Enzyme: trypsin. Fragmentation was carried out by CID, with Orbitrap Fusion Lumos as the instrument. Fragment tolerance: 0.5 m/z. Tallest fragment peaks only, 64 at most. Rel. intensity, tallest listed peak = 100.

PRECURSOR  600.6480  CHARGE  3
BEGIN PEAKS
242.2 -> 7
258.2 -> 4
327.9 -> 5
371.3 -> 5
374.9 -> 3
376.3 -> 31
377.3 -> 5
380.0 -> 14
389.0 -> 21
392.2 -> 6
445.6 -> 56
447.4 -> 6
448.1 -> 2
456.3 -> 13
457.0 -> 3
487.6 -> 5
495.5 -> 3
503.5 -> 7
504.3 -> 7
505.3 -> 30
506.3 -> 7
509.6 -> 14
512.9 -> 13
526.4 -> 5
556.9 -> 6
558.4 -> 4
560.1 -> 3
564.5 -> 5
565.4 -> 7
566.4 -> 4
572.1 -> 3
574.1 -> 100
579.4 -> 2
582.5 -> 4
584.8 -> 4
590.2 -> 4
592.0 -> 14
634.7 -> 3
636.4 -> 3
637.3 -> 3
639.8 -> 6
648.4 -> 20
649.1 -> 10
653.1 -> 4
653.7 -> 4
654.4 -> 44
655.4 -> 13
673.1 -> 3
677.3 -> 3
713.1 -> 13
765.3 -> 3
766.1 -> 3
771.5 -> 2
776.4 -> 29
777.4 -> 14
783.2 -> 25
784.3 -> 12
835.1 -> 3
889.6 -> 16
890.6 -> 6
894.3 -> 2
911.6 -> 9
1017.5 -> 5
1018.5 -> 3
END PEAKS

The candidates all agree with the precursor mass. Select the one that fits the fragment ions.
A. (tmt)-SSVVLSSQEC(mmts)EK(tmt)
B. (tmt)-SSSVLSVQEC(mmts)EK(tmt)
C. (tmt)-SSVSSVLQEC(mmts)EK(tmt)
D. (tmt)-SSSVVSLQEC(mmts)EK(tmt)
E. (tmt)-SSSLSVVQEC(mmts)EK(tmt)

C - (tmt)-SSVSSVLQEC(mmts)EK(tmt). Totals of matched b and y ions: 12 for A, 12 for B, 16 for C, 14 for D and 11 for E.

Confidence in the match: 0.99
Interpreted peaks: 376.3: y1, 377.3: y1 iso1, 380.0: b6-H2O++, 389.0: b6++, 445.6: b7++, 456.3: y5++, 503.5: b3, 505.3: y2, 506.3: y2 iso1, 509.6: b8++, 512.9: y6++, 574.1: b9++, 636.4: y3-H2O, 637.3: y3-NH3, 648.4: b10++, 654.4: y3, 655.4: y3 iso1, 677.3: b5, 713.1: b11++, 776.4: b6, 777.4: b6 iso1, 889.6: b7, 890.6: b7 iso1, 911.6: y5, 1017.5: b8, 1018.5: b8 iso1